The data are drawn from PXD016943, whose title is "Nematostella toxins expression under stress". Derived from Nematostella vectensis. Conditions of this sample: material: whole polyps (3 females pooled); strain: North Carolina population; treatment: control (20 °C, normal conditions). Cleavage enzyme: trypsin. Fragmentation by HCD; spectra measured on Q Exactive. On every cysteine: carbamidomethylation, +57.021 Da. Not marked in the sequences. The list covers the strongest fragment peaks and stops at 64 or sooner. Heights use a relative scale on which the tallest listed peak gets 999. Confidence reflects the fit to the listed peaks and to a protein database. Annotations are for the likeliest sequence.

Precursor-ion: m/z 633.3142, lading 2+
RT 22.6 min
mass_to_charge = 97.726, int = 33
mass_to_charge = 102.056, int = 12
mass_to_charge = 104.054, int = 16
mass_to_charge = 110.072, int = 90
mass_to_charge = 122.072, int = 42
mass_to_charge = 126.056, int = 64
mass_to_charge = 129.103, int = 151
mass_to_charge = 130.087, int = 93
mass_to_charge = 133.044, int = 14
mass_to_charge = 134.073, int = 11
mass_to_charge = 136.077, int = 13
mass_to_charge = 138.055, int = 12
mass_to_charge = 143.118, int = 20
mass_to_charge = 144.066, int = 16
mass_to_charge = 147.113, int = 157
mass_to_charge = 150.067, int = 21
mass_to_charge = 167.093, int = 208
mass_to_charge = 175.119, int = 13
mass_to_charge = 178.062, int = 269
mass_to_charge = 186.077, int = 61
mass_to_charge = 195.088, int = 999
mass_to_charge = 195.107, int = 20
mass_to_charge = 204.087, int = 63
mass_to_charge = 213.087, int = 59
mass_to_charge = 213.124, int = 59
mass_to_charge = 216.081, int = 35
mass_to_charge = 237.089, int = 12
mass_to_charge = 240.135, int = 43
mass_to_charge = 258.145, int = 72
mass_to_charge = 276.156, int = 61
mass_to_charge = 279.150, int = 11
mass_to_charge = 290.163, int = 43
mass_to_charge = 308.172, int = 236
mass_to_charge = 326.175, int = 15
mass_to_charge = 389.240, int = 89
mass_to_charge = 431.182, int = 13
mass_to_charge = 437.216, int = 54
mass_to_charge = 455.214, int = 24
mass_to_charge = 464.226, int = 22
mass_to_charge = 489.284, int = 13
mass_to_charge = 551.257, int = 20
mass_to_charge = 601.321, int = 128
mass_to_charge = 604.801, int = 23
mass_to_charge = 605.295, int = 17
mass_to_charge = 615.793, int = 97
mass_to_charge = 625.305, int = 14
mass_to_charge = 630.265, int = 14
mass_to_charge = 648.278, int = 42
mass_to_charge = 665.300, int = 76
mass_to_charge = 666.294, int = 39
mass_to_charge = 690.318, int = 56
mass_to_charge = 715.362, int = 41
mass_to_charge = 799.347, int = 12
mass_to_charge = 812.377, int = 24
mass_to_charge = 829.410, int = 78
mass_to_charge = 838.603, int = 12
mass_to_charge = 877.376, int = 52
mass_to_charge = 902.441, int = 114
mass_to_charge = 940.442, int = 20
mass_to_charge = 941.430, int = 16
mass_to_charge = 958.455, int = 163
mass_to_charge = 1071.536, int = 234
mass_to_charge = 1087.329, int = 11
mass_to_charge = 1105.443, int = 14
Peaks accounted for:
147.113,y1
276.156,y2
389.240,y3
601.321,y5
715.362,y6
829.410,y7
958.455,y8
1071.536,y9
604.801,y10 2+
195.088,b2
308.172,b3
437.216,b4
551.257,b5
665.300,b6
877.376,b8
129.103,y1-H2O
130.087,y1-NH3
258.145,y2-H2O
812.377,y7-NH3
940.442,y8-H2O
941.430,y8-NH3
290.163,b3-H2O
648.278,b6-NH3
167.093,a2
213.087,internal PD
326.175,internal PDL
455.214,internal PDLE
102.056,imm. E
110.072,imm. H
Candidate: GHLENNPDLEK 0.99
Mods: none; Molecular formula: C53H84N16O20; Calculated mass: 1264.6048 Da; Precursor error: +7.2 ppm; From protein: 60S acidic ribosomal protein P0 (NEMVEDRAFT_v1g237425, A7SQ36); Protein positions: 67-77; Organism: Nematostella vectensis; Precursor neutral mass: 1264.614 Da; Order taken from the database: P7-D8